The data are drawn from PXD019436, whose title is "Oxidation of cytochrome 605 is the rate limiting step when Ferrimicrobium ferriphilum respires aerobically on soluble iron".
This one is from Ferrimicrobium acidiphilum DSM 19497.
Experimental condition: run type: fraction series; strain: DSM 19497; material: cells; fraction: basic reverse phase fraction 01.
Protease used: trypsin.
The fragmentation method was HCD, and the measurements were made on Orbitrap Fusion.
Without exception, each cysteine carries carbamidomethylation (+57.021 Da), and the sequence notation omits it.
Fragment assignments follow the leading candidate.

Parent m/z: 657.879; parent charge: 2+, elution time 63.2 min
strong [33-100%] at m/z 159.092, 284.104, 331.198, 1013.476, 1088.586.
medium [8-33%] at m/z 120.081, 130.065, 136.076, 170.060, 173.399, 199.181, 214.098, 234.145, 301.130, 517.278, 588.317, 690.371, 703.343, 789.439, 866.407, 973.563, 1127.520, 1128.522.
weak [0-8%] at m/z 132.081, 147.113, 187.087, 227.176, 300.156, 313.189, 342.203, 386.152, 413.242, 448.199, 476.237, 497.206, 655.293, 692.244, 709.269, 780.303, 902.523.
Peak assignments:
ion	m/z
y1	147.113
y4	476.237
y6	690.371
y7	789.439
y8	902.523
y9	973.563
y10	1088.586
b2	227.176
b3	342.203
b4	413.242
a2	199.181
int(IDA)	300.156
Leading candidate: IIDALVTLAQ[+0.9840]EK - 95%
Modifications: deamidation on Q10; Molecular formula: C59H103N13O20; Theoretical neutral mass: 1313.7442 Da; Explained intensity: 22%; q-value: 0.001; From protein: Thiol:disulfide interchange protein CycY (cycY, A0A0D8FTV3); Measured neutral mass: 1313.743 Da